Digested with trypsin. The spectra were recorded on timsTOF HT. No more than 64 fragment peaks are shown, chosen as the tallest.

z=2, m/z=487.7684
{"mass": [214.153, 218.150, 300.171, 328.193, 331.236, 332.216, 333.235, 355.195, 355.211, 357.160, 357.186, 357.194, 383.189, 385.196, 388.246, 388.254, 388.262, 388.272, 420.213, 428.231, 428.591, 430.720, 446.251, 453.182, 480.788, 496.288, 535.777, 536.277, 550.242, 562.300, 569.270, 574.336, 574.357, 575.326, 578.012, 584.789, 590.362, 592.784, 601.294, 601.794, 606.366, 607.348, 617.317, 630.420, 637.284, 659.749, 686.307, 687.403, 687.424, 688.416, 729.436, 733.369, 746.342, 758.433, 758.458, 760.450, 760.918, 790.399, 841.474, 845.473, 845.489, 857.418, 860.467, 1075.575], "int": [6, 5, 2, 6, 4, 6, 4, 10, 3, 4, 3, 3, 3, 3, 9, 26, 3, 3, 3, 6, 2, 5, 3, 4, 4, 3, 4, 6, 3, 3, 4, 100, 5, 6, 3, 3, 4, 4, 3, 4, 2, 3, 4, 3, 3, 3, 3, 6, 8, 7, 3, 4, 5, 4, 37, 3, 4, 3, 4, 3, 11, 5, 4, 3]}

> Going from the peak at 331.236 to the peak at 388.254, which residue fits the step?
The spacing comes out at 57.018. That corresponds to glycine (G), residue mass 57.021.

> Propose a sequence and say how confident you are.
ESAIWGLAK
Confidence in the match: 99%

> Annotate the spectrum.
y2 (218.150), y3 (331.236), y4 (388.254), y5 (574.336), y6 (687.424), y7 (758.458), y8 (845.489), b4-H2O (383.189), b5-H2O (569.270), internal IW (300.171), internal IWG (357.194), internal AIWG (428.231)

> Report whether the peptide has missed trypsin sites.
It has none.